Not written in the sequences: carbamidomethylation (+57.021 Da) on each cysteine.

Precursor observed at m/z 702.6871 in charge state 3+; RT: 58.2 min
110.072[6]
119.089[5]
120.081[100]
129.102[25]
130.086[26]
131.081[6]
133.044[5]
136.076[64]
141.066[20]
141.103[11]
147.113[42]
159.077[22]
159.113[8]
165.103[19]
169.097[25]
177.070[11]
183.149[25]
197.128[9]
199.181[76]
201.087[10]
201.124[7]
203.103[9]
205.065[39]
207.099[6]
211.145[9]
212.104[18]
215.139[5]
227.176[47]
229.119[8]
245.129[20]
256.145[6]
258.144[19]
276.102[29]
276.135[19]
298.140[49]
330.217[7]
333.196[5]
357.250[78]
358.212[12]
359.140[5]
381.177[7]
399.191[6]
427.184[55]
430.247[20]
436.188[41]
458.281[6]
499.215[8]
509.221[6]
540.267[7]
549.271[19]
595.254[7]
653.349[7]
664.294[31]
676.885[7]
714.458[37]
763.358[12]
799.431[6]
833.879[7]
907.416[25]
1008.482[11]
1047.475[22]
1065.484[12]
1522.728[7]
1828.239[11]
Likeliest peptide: LIFQPAEELGTGSVDICEK, firm, 99%
Mods: only the fixed ones
Formula: C92H148N22O32S
Calculated mass: 2105.0351 Da
Share of listed intensity explained: 49%
Backbone bonds with an ion: 10 of 18
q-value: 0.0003
Protein: M20/M25/M40 family peptidase (TPE_0674, S5ZST7)
Precursor neutral mass: 2105.039 Da
Assigned peaks:
147.113,y_1
436.188,y_3
549.271,y_4
664.294,y_5
763.358,y_6
907.416,y_8
1008.482,y_9
1065.484,y_10
227.176,b_2
799.431,b_7
129.102,y_1-H2O
130.086,y_1-NH3
258.144,y_2-H2O
1047.475,y_10-H2O
199.181,a_2
298.140,internal-PAE
427.184,internal-PAEE
540.267,internal-PAEEL
120.081,imm(F)
133.044,imm(C(cam))

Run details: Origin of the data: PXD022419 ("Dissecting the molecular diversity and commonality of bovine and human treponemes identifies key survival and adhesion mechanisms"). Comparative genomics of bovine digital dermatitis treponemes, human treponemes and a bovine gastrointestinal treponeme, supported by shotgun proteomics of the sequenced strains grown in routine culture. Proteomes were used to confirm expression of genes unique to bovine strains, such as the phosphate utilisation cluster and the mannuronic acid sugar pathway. Sample details: organism: Treponema pedis; material: cell pellet. Peptides were generated by digestion with trypsin. Data were collected on Q Exactive.